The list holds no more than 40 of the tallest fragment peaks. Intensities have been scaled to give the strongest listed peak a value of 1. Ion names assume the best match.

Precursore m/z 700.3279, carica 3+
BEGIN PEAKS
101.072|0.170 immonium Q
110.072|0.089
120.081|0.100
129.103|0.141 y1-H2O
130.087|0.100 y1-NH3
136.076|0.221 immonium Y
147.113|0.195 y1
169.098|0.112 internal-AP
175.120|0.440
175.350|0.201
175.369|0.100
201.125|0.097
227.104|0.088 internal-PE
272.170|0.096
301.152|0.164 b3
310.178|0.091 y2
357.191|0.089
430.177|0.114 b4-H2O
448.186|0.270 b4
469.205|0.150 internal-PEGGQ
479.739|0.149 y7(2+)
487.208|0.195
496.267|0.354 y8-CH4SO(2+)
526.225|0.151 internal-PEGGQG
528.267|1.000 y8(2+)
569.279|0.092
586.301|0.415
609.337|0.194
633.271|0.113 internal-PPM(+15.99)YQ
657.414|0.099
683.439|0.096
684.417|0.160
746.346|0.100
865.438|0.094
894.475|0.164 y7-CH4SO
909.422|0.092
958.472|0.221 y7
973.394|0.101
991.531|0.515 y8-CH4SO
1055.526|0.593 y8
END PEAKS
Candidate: ATQM(+15.99)PEGGQGAPPM(+15.99)YQLYK
Est. probability: 90%
Lower-ranked matches: none in contention
Monoisotopic mass: 2097.9500 Da; Backbone bonds with an ion: 6 of 18; Taxon: Homo sapiens; Neutral mass: 2097.962 Da; Order not fixed by the main ion series: A1-Q3, P5-A11, P13-L17

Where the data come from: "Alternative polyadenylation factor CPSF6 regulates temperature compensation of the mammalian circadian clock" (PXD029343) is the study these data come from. Sample: Homo sapiens. Sample details: strain: U-2 OS; material: cells. Proteins were digested with trypsin. Spectra were acquired by HCD fragmentation; the instrument was Q Exactive HF.